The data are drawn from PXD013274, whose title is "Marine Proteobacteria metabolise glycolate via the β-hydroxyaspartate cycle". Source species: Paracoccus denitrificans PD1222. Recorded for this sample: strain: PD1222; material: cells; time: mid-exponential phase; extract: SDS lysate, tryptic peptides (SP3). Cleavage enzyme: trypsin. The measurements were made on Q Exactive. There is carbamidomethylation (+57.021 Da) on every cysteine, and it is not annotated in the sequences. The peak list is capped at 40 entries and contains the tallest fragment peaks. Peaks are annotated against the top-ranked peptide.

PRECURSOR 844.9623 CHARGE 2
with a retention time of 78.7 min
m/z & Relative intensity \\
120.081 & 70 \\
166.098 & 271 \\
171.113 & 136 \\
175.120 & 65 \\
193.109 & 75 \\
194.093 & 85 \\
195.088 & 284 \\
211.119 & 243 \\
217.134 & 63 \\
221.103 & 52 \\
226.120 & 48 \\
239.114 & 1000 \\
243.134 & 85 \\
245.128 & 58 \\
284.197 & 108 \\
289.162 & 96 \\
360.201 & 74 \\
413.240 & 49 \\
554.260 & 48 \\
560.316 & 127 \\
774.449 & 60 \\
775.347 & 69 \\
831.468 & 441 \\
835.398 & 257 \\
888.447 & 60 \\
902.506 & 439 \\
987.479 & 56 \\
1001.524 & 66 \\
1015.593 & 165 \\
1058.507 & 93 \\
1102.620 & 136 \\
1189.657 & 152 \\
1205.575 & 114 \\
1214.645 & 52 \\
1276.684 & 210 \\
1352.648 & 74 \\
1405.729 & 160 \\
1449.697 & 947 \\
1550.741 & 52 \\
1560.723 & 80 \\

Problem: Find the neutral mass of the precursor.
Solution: Applying (m/z − 1.00728) × 2 yields 1687.910 Da.

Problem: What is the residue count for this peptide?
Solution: 18 residues long.

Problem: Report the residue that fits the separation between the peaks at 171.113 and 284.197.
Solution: The gap comes to 113.084. The residue that fits is leucine or isoleucine (L/I), residue mass 113.084.

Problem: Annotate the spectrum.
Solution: y1+ 175.120, y3+ 289.162, y4+ 360.201, y6+ 560.316, y8+ 774.449, y9+ 831.468, y10+ 902.506, y11+ 1015.593, y12+ 1102.620, y13+ 1189.657, y14+ 1276.684, y15+ 1405.729, b2+ 171.113, b3+ 284.197, b4+ 413.240

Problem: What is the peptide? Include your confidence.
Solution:
* VAIESSSLAGTISLAGGR (0.99)

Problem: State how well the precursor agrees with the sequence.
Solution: By calculation the m/z is 844.9625, which means an error of -0.2 ppm.

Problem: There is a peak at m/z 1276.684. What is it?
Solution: m/z: 1276.684 | Ion: y14+ | Description: the last 14 residues (SSSLAGTISLAGGR), charge 1+

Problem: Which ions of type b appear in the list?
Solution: b2, b3 and b4.

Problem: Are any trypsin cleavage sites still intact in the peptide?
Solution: There are none.